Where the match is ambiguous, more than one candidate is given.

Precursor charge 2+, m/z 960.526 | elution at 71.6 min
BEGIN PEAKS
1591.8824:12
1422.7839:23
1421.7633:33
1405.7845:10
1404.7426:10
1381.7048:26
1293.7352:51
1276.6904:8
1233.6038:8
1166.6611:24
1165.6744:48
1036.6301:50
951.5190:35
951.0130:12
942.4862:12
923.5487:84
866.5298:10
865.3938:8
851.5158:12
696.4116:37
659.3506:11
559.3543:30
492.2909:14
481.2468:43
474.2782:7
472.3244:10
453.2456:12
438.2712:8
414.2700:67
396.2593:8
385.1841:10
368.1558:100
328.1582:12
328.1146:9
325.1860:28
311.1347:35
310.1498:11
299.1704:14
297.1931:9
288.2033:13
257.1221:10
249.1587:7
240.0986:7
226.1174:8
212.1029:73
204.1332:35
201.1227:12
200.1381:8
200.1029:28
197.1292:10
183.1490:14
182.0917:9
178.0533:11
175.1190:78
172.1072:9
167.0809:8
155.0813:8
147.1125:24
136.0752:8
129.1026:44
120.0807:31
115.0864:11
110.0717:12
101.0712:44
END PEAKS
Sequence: QAQGLQQELGGLHSALLR isolated at M+1 (0.90)
Theoretical neutral mass: 1918.0385 Da; Explained intensity: 58%; Source protein: Integrator complex subunit 2 (INTS2, Q9H0H0); Residues: 695-712; Species: Homo sapiens; Precursor neutral mass: 1919.037 Da (M+1 peak); Order not fixed by the main ion series: Q1-A2, G11-L12, A15-L16
Assigned peaks:
BEGIN PEAKS
1591.8824:12 y15
1422.7839:23 ?
1421.7633:33 y13
1405.7845:10 ?
1404.7426:10 y13-NH3
1381.7048:26 ?
1293.7352:51 y12
1276.6904:8 y12-NH3
1233.6038:8 ?
1166.6611:24 ?
1165.6744:48 y11
1036.6301:50 y10
951.5190:35 parent-NH3 2+
951.0130:12 parent-H2O 2+
942.4862:12 ?
923.5487:84 y9
866.5298:10 y8
865.3938:8 ?
851.5158:12 ?
696.4116:37 y6
659.3506:11 ?
559.3543:30 y5
492.2909:14 ?
481.2468:43 b5-NH3
474.2782:7 ?
472.3244:10 y4
453.2456:12 ?
438.2712:8 ?
414.2700:67 ?
396.2593:8 ?
385.1841:10 b4
368.1558:100 b4-NH3
328.1582:12 b3
328.1146:9 ?
325.1860:28 ?
311.1347:35 b3-NH3
310.1498:11 b3-H2O
299.1704:14 int QGL
297.1931:9 ?
288.2033:13 y2
257.1221:10 int QQ
249.1587:7 ?
240.0986:7 ?
226.1174:8 ?
212.1029:73 ?
204.1332:35 ?
201.1227:12 ?
200.1381:8 ?
200.1029:28 b2
197.1292:10 ?
183.1490:14 ?
182.0917:9 b2-H2O
178.0533:11 ?
175.1190:78 y1
172.1072:9 a2
167.0809:8 ?
155.0813:8 ?
147.1125:24 ?
136.0752:8 ?
129.1026:44 ?
120.0807:31 ?
115.0864:11 ?
110.0717:12 imm. H
101.0712:44 a1
END PEAKS

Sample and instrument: The biological material was derived from Homo sapiens. Sample conditions: material: colon tissue; method: LC-MS/MS, Q Exactive HF. Proteins were digested with trypsin. How were the ions fragmented? By HCD.